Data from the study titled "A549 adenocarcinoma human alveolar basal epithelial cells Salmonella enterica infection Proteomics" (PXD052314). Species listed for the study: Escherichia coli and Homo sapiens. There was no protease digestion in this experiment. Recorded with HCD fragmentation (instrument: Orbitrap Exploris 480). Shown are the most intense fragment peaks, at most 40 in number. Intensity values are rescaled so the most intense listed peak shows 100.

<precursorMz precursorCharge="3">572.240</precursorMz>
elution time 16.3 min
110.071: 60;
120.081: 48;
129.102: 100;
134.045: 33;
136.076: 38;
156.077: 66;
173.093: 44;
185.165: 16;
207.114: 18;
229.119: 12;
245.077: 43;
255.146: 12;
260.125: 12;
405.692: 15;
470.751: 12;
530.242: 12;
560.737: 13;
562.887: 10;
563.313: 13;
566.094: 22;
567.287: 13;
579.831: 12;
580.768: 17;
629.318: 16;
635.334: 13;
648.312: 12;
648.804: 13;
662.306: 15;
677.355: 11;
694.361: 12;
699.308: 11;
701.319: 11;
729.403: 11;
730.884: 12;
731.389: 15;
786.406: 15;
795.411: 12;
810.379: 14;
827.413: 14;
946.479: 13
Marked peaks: y1 +D = 134.045, b3^2 +TDK = 173.093, b10^2 = 530.242, b11^2 +T = 580.768, b12^2 +Y = 662.306, y2-H2O = 245.077, immonium Y = 136.076
Candidate sequences:
1) TDKGRDPSSDTYEED - 90%
Elemental formula: C68H103N19O33; Matched intensity: 23%; Backbone bonds with an ion: 5 of 14; Protein: SUMO-activating enzyme subunit 1 (SAE1, Q9UBE0); Position in protein: 251-265; Organism: Homo sapiens; Observed mass: 1713.698 Da